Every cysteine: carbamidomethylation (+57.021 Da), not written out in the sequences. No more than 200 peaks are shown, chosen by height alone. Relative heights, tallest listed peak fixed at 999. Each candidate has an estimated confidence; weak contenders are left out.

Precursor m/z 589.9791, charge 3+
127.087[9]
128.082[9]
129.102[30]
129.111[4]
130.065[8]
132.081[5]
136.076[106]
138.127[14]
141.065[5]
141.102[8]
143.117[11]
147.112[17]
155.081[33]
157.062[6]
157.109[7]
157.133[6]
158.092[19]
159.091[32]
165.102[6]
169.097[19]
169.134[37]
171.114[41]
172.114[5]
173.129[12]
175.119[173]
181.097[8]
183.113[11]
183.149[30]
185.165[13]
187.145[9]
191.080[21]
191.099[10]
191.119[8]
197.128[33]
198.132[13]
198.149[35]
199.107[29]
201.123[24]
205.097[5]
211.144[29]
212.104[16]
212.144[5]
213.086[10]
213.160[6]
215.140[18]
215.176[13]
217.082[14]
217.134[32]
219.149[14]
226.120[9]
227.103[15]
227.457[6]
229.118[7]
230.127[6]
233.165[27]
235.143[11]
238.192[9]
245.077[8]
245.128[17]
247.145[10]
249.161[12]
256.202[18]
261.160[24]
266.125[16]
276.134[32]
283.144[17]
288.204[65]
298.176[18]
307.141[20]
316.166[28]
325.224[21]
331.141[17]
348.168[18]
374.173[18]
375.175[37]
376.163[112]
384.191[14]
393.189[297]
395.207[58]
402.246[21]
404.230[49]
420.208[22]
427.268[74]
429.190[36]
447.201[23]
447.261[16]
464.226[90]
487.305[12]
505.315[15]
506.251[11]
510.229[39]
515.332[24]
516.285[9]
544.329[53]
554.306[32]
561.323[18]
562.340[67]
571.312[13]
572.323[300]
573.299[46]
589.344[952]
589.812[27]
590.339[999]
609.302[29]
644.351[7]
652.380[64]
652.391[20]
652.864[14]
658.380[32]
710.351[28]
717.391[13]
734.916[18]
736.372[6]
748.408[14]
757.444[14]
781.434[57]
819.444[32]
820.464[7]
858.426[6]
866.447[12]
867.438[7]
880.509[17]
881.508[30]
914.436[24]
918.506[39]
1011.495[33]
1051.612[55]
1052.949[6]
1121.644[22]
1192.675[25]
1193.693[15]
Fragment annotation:
Imm-Y	136.076
y1-H2O	157.109
y1-NH3	158.092
Imm-W	159.091
y1	175.119
b2-NH3	211.144
y3	395.207
y7-H2O 2+	420.208
b8-H2O 2+	447.261
y9 2+	506.251
y4	510.229
b10-H2O 2+	571.312
y5	609.302
b5	658.380
y6	710.351
b6	757.444
y8	914.436
y9	1011.495
Candidate peptides:
- KVIWMVPGFTVDGYR (prob. 99%)
PTMs: none | Explained intensity: 12% | Bonds covered: 8 of 14 | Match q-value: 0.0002 | Source protein: Methyltransferase type 11 domain-containing protein (SRIMR7_18250, A0ABY3Z2W7) | Residues: 209-223 | Species: Streptomyces rimosus | Order not shown by the fragments: K1-M5, G8-F9, G13-Y14

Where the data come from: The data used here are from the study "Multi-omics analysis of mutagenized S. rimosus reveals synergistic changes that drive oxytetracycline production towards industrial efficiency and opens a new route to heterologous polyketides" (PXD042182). This one is from Streptomyces rimosus subsp. rimosus. The peptides come from proteins digested with trypsin. Instrument for these spectra: Q Exactive HF. The software merged each recognised isotope cluster into one peak at charge 1.